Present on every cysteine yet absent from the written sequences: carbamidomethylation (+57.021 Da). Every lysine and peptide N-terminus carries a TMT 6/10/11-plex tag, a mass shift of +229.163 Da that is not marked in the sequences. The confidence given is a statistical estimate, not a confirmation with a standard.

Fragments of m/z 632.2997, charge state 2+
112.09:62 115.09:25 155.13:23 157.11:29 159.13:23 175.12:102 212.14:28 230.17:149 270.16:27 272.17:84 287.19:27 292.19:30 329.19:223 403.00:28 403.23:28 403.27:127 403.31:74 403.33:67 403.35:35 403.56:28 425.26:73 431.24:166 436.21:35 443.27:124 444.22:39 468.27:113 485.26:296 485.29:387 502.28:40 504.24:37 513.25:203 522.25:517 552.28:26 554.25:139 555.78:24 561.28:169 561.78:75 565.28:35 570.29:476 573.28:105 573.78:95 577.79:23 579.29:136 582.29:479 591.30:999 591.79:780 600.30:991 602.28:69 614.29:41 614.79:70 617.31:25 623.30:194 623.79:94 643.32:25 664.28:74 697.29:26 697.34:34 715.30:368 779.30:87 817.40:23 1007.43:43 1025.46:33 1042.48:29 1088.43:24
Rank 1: GM(ox)DDDRGPR
How sure: 99%
Chemical formula: C46[13C]4H83N16[15N]O19S
Calculated monoisotopic mass: 1262.5876 Da
Precursor error: -2.2 ppm
Matched intensity: 37%
Cleavages seen: 6 of 8
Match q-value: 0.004
Protein match: Eukaryotic translation initiation factor 3 subunit A (Eif3a, Q1JU68)
Neutral mass: 1262.585 Da
Peaks accounted for:
ion	m/z
immonium R-NH3	112.09
y1-H2O	157.11
y1	175.12
whole tag	230.17
y2	272.17
b1	287.19
y3	329.19
y4-NH3	468.27
b3-CH4SO	485.26
y4	485.29
p-CH4SO++	600.30
p-H2O++	623.30
p-NH3++	623.79
b4	664.28
y6-H2O	697.34
b5-CH4SO	715.30
b5	779.30

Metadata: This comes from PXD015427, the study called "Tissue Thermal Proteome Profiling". Species: Rattus norvegicus. enzyme=trypsin. Which instrument and fragmentation? Q Exactive and HCD.